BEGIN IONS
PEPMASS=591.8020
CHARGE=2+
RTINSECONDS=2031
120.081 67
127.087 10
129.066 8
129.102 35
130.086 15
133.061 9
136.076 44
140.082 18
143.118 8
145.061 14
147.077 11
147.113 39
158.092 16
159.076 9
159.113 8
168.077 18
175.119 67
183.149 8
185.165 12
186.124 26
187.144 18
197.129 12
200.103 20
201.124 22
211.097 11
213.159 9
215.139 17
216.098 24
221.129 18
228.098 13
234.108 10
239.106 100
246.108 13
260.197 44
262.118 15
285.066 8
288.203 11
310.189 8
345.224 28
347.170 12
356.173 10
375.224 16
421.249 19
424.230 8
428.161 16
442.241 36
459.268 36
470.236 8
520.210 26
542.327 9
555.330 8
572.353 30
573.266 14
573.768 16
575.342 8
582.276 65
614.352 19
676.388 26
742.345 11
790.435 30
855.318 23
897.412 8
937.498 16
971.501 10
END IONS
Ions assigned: y1 +K at 147.113, y2 +I at 260.197, y3 +D at 375.224, y5 +TV at 575.342, y6 +T at 676.388, y7 +N at 790.435, y8 +F at 937.498, b2 +SG at 145.061, b3 +T at 246.108, y1-H2O at 129.102, y1-NH3 at 130.086, b3-H2O at 228.098, imm. F at 120.081
Leading candidate: SGTFNTTVDIK [99%]
Modifications: none | Elemental formula: C51H83N13O19 | Calculated monoisotopic mass: 1181.5928 Da | Precursor error: -2.8 ppm | Explained intensity: 25% | Cleavages seen: 8 of 10 | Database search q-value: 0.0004 | Protein: Dynamin-like GTPase OPA1, mitochondrial (OPA1, O60313) | Order not shown by the fragments: S1-G2, T7-V8

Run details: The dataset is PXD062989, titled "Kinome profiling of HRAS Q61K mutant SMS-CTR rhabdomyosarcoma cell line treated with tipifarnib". The sample analysed here came from Homo sapiens. Sample conditions: strain: SMS-CTR; material: rhabdomyosarcoma cell line; genotype: HRAS Q61K mutant; extract: multiplexed kinase inhibitor bead enrichment. Protease used: trypsin. Mass spectrometer Q Exactive HF, fragmentation HCD.